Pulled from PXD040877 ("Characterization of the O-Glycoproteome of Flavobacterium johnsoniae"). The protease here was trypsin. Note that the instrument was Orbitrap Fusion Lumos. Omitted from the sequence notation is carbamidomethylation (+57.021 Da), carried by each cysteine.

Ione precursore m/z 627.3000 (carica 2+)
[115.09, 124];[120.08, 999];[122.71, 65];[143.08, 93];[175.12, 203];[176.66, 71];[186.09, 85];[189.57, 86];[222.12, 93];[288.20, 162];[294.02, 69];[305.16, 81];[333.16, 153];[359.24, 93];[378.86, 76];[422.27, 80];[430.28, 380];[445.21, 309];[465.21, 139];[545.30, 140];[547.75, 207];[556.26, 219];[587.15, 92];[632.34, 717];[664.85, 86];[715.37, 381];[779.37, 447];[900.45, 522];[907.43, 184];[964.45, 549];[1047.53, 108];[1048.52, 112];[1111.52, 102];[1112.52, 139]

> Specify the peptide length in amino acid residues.
The peptide is 12 residues long.

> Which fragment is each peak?
ion	m/z
y1	175.12
y2	288.20
y3	359.24
y4	430.28
y5	545.30
y6	632.34
y7	779.37
y8	907.43
y9	964.45
y10	1111.52
y10^2	556.26
b2	143.08
y7-CH4SO	715.37
y8-H2O^2	445.21
y9-CH4SO	900.45
y10-CH4SO	1047.53
y10-NH3^2	547.75
a2	115.09
internal GQ	186.09
internal FGQ	333.16
Imm-F	120.08
y10 isotope	1112.52

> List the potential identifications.
AAFGQM[+15.9949]SDAALR, 0.99

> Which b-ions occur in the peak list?
b2.

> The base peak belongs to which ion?
mz=120.08; ion=Imm-F; description=the immonium ion of phenylalanine

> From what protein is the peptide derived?
50S ribosomal protein L27 (Fjoh_0737, A5FLZ9), residues 71 to 82.

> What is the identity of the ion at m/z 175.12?
m/z 175.12 is y1: the last residue (R), charge 1+.